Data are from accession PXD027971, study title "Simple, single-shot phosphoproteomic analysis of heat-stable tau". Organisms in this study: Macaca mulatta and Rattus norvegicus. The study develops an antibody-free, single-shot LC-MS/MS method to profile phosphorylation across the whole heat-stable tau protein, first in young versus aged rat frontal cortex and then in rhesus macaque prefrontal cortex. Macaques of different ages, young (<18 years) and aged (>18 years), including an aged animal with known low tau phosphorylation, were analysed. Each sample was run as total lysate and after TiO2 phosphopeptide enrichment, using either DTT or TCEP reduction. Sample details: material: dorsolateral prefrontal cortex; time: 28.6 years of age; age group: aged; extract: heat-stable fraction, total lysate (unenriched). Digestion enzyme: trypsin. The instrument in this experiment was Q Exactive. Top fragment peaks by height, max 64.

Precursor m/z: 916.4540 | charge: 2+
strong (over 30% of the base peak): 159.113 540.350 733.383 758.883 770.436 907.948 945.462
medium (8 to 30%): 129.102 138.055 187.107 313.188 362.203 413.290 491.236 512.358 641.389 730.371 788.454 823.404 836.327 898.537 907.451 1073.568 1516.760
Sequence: SVEGPSTTKPDNKEQSK 99%
Mods: none
Monoisotopic mass: 1830.8959 Da
Error: -1.4 ppm
Share of listed intensity explained: 60%
Cleavages seen: 6 of 16
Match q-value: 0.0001
Observed mass: 1830.893 Da
Order not fixed by the main ion series: S1-V2, P5-K9, P10-D11, N12-E14, Q15-K17
Assigned peaks:
y1-H2O: 129.102
a2: 159.113
b2: 187.107
y3: 362.203
y13^2+: 730.371
y6: 733.383
y14^2+: 758.883
y15^2+: 823.404
precursor-H2O^2+: 907.451
precursor-NH3^2+: 907.948
y8: 945.462
y14: 1516.760